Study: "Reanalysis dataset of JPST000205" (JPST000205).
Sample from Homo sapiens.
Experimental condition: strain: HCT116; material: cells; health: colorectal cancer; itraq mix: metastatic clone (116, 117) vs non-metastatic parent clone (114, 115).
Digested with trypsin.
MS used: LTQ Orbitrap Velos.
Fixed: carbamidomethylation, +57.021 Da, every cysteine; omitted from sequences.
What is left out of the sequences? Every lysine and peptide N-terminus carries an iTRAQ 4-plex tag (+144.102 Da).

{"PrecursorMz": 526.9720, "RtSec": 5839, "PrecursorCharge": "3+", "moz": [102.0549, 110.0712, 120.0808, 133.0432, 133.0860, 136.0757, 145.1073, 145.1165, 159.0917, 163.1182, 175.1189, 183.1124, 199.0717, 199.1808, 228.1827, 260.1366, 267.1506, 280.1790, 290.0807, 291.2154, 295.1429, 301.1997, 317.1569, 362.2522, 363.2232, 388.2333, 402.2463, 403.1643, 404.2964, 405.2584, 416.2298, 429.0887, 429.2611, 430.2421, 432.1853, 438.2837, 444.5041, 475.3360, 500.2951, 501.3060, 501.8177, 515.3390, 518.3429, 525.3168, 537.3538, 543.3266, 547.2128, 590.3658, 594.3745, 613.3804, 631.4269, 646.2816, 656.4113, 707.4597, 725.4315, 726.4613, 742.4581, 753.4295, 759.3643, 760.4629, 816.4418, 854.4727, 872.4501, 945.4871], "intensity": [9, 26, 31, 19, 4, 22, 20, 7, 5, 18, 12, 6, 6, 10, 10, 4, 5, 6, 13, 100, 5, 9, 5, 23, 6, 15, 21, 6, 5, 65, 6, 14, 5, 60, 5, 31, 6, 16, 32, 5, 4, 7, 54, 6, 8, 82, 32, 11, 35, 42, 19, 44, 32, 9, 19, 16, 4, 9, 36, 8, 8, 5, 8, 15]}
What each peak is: 291.2154 y1, 438.2837 y2, 537.3538 y3, 594.3745 y4, 707.4597 y5, 260.1366 b1, 317.1569 b2, 432.1853 b3, 547.2128 b4, 646.2816 b5, 759.3643 b6, 872.4501 b7, 120.0808 imm(F)
ID: DGDDVIIIGVFK
ID confidence: 99%
Mods: only the fixed ones
Formula: C67[13C]6H119N15[15N]2O21
Calculated monoisotopic mass: 1577.8908 Da
Explained intensity: 29%
Species: Homo sapiens